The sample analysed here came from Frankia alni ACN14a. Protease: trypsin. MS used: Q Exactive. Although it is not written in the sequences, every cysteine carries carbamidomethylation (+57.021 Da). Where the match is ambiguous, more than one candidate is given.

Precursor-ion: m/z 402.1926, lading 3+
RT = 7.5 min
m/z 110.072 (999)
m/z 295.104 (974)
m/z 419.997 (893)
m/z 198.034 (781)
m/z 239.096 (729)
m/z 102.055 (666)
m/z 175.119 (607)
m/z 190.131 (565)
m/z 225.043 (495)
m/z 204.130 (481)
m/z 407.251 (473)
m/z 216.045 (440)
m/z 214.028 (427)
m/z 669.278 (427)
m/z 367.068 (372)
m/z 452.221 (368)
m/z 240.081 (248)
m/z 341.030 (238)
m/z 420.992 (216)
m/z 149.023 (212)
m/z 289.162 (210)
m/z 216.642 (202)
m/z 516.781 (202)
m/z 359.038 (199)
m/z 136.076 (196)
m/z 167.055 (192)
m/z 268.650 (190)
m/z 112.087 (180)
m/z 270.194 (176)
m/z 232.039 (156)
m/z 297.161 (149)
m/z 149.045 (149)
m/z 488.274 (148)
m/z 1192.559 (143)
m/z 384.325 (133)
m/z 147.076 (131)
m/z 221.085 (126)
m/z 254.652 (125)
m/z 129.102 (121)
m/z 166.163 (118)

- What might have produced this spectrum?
  RIHEGCYNR (prob. 0.99)

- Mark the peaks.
  imm E at 102.06, imm H at 110.07, imm R-NH3 at 112.09, imm Y at 136.08, y1 at 175.12, b3++ at 204.13, b4++ at 268.65, b2 at 270.19, y2 at 289.16, b5++ at 297.16, b3 at 407.25, y3 at 452.22, y5 at 669.28

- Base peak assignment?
  The peak at m/z 110.072 belongs to imm H, i.e. the immonium ion of histidine.

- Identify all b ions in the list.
  b2, b3, b4 and b5.

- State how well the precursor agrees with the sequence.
  Expected m/z 402.1929; deviation -0.6 ppm.

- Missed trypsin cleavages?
  The number of missed sites is 1: after R1.